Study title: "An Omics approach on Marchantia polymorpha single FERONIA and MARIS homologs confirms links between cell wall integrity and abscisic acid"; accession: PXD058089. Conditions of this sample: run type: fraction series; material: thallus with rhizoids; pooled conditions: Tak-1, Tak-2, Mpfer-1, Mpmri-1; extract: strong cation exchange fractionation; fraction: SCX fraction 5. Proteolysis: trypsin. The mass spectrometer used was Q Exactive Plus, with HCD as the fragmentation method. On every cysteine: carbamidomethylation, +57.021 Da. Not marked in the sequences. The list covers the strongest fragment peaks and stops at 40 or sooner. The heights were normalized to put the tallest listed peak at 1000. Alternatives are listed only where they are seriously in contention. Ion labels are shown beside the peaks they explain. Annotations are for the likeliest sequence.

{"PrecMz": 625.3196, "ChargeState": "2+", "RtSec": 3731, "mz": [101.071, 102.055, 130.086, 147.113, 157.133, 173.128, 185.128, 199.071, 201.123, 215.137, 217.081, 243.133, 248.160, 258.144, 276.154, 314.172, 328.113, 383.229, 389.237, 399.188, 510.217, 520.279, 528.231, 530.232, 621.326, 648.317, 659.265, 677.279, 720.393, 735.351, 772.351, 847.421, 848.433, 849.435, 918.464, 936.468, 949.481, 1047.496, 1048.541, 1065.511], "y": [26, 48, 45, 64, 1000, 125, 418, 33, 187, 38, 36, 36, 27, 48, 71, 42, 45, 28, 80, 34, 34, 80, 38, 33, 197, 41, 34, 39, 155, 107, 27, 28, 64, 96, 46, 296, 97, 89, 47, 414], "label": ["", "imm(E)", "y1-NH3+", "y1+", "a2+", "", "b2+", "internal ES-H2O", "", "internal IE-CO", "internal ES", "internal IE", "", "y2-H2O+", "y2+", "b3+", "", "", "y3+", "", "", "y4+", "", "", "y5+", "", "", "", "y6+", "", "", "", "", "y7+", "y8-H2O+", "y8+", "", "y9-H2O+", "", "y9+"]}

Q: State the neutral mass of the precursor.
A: 1248.625 Da, where the mass equals 2 times (m/z − 1.00728).

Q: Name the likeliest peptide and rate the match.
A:
1. AIESEVTMIEK	99%
Another precursor seems to contribute: SLVTISGEVDTK (2+, m/z 624.84): 201.123 = b2+ | 248.160 = y2+ | 648.317 = y6+ | 735.351 = y7+ | 848.433 = y8+ | 949.481 = y9+